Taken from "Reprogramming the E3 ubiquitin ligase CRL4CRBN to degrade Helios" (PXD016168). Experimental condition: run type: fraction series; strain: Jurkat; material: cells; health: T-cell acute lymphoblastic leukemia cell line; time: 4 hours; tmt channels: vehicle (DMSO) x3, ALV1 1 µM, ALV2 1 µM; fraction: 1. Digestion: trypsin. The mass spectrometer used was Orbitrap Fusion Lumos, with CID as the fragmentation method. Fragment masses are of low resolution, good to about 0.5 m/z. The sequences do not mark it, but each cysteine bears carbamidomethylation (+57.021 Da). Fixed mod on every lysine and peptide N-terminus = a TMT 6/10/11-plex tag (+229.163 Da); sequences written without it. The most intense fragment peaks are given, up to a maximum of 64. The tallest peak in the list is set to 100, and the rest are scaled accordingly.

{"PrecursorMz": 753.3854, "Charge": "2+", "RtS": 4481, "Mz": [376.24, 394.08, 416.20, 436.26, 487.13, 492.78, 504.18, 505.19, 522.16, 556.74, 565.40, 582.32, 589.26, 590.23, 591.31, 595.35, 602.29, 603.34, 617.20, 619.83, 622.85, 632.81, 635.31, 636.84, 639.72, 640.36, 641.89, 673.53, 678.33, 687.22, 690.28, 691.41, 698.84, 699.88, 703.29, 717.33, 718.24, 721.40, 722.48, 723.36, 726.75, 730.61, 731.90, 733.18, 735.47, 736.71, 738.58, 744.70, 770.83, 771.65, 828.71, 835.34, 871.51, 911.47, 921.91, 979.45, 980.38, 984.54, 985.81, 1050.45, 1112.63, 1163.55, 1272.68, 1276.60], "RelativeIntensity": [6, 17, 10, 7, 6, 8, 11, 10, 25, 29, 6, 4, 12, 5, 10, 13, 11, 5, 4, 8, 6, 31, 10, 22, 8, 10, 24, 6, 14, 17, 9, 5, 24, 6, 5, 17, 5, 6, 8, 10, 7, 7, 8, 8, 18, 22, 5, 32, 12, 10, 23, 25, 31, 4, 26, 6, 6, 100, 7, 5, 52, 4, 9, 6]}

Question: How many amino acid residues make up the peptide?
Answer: The peptide is 10 residues long.

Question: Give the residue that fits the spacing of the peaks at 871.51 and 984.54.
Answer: They sit 113.03 apart, and that matches leucine or isoleucine (L/I) (residue mass 113.08).

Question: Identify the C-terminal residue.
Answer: Asparagine, N.

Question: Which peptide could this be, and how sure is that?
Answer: {"HLDYLIQCTN": "confident, 99%"}

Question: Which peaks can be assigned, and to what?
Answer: 394.08 y3; 436.26 b5 2+; 492.78 b6 2+; 504.18 y4-H2O; 522.16 y4; 595.35 b3; 617.20 y5-H2O; 635.31 y5; 636.84 b8 2+; 744.70 prec-H2O 2+; 871.51 b5; 911.47 y7; 984.54 b6; 1112.63 b7; 1272.68 b8

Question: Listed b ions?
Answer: b3, b5, b6, b7 and b8.

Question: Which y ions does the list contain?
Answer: y3, y4, y5 and y7.

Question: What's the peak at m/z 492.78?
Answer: The peak at m/z 492.78 comes from b6 2+, that is, the first 6 residues (HLDYLI), charge 2+.

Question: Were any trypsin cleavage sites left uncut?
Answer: Missed sites: 0.